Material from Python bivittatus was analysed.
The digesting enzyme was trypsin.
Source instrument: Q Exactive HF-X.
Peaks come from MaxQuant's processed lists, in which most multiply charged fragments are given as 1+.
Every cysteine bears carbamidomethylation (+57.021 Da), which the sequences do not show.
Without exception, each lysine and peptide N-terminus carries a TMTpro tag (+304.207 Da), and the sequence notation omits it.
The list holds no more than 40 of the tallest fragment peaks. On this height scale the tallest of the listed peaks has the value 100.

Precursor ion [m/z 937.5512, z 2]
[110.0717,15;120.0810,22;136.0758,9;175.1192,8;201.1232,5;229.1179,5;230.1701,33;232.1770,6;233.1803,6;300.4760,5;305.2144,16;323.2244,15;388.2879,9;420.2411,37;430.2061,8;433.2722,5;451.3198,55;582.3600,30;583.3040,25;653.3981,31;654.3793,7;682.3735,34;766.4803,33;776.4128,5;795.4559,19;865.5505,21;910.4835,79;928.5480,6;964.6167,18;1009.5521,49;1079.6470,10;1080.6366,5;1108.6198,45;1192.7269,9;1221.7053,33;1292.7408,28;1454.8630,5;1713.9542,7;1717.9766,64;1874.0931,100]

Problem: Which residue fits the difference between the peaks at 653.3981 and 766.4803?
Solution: A difference of 113.0822 is observed; it matches leucine or isoleucine (L/I), residue mass 113.0841.

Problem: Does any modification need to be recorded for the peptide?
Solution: Negative.

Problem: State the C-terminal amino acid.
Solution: K = lysine.

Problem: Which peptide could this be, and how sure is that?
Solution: DYVLDVVLAMK 0.99

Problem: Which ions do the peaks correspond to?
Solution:
- 451.3198: y1
- 582.3600: y2
- 653.3981: y3
- 766.4803: y4
- 865.5505: y5
- 964.6167: y6
- 1079.6470: y7
- 1192.7269: y8
- 1454.8630: y10
- 420.2411: b1
- 583.3040: b2
- 682.3735: b3
- 795.4559: b4
- 910.4835: b5
- 1009.5521: b6
- 1108.6198: b7
- 1221.7053: b8
- 1292.7408: b9
- 654.3793: a3
- 928.5480: prec-H2O²⁺
- 1874.0931: prec
- 201.1232: int LD-CO
- 229.1179: int LD
- 136.0758: imm. Y
- 305.2144: tag ion

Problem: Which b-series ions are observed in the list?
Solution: b1, b2, b3, b4, b5, b6, b7, b8 and b9.

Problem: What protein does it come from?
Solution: Uncharacterized protein LOC103049227 isoform X1 (LOC103049227, A0A9F2N721), residues 425 to 435.

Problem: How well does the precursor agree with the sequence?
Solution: Theoretical m/z 937.5513; mass error -0.1 ppm.

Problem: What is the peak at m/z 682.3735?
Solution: The ion b3 accounts for m/z 682.3735: the first 3 residues (DYV), charge 1+.